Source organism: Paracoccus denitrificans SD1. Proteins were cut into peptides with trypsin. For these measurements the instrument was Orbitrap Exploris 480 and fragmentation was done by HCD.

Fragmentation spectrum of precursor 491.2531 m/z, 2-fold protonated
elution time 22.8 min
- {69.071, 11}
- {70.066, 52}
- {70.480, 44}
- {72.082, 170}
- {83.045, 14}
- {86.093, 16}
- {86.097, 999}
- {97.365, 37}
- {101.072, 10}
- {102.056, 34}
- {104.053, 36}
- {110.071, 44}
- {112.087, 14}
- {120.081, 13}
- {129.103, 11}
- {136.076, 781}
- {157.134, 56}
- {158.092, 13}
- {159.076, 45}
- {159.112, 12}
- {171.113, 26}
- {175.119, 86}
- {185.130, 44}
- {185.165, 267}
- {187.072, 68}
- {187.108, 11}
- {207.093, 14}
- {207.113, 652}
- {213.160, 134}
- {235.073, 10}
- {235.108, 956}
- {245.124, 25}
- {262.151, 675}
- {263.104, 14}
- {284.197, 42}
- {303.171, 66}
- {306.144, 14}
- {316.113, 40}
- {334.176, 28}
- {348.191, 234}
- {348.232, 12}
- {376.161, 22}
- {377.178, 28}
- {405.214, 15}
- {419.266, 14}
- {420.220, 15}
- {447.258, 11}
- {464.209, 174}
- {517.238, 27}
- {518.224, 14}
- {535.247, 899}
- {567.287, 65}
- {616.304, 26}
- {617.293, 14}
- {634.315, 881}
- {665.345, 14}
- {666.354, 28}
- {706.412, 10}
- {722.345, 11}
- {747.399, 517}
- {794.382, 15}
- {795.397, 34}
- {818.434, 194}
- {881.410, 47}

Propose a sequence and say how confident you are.
YAIVASDSR (prob. 0.99)

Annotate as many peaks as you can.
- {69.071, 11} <?>
- {70.066, 52} <?>
- {70.480, 44} <?>
- {72.082, 170} <immonium V>
- {83.045, 14} <?>
- {86.093, 16} <?>
- {86.097, 999} <immonium L/I>
- {97.365, 37} <?>
- {101.072, 10} <?>
- {102.056, 34} <?>
- {104.053, 36} <?>
- {110.071, 44} <?>
- {112.087, 14} <immonium R-NH3>
- {120.081, 13} <?>
- {129.103, 11} <?>
- {136.076, 781} <immonium Y>
- {157.134, 56} <internal-AI-CO>
- {158.092, 13} <y1-NH3+>
- {159.076, 45} <internal-AS>
- {159.112, 12} <?>
- {171.113, 26} <internal-VA>
- {175.119, 86} <y1+>
- {185.130, 44} <internal-AI>
- {185.165, 267} <internal-IV-CO>
- {187.072, 68} <?>
- {187.108, 11} <?>
- {207.093, 14} <?>
- {207.113, 652} <a2+>
- {213.160, 134} <internal-IV>
- {235.073, 10} <?>
- {235.108, 956} <b2+>
- {245.124, 25} <y2-NH3+>
- {262.151, 675} <y2+>
- {263.104, 14} <?>
- {284.197, 42} <internal-AIV>
- {303.171, 66} <?>
- {306.144, 14} <?>
- {316.113, 40} <?>
- {334.176, 28} <?>
- {348.191, 234} <b3+>
- {348.232, 12} <?>
- {376.161, 22} <?>
- {377.178, 28} <y3+>
- {405.214, 15} <?>
- {419.266, 14} <a4+>
- {420.220, 15} <?>
- {447.258, 11} <b4+>
- {464.209, 174} <y4+>
- {517.238, 27} <y5-H2O+>
- {518.224, 14} <y5-NH3+>
- {535.247, 899} <y5+>
- {567.287, 65} <?>
- {616.304, 26} <y6-H2O+>
- {617.293, 14} <y6-NH3+>
- {634.315, 881} <y6+>
- {665.345, 14} <?>
- {666.354, 28} <?>
- {706.412, 10} <?>
- {722.345, 11} <?>
- {747.399, 517} <y7+>
- {794.382, 15} <?>
- {795.397, 34} <?>
- {818.434, 194} <y8+>
- {881.410, 47} <?>

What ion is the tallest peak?
The signal at m/z 86.097 corresponds to immonium L/I, namely the immonium ion of leucine or isoleucine.

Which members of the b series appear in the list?
b2, b3 and b4.